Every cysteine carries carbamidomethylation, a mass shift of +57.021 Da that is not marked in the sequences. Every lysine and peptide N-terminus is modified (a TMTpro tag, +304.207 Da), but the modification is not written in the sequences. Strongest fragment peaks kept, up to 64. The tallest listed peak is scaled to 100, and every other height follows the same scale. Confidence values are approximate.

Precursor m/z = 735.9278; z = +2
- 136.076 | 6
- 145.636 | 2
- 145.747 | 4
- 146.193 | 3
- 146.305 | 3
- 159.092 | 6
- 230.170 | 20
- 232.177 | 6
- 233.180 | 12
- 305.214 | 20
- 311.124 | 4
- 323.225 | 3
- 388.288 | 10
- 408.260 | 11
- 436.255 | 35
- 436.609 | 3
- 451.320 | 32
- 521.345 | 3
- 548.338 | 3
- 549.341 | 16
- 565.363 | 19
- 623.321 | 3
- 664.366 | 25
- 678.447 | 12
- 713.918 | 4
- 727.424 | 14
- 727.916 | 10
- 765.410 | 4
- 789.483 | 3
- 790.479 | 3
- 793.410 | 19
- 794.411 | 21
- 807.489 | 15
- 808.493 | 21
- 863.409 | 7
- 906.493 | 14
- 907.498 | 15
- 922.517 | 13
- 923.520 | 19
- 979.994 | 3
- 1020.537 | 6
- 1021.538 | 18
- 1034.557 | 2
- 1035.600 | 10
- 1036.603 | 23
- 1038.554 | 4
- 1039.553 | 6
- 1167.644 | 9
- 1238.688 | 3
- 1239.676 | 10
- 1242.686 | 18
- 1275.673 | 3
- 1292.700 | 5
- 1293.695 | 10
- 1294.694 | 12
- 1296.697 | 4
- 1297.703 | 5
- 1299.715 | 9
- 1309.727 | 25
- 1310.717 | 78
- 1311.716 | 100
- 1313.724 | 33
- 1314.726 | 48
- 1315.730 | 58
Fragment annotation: 451.320 y1 +K | 565.363 y2 +N | 678.447 y3 +L | 807.489 y4 +E | 922.517 y5 +D | 1035.600 y6 +I | 436.255 b1 +M | 549.341 b2 +I | 664.366 b3 +D | 793.410 b4 +E | 906.493 b5 +L | 1020.537 b6 +N | 548.338 y2-NH3 | 789.483 y4-H2O | 408.260 a1 | 521.345 a2 | 765.410 a4 | 305.214 cleaved tag | 907.498 b5 iso1
Call: MIDELNK
Conf.: 0.99
Alternatives: -
Mods: only the fixed ones
Molecular formula: C52[13C]14H113N11[15N]4O19S
Precursor mass error: +0.1 ppm
Intensity explained: 29%
Bond coverage: 6 of 6
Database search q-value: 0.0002
Residues whose order the peaks leave open: none

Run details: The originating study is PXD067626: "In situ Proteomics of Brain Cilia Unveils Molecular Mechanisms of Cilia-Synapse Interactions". The sample was prepared from Mus musculus. Experimental condition: extract: streptavidin-enriched biotinylated proteins; fraction: fraction 5. Digestion of the proteins employed trypsin. Fragmentation: HCD.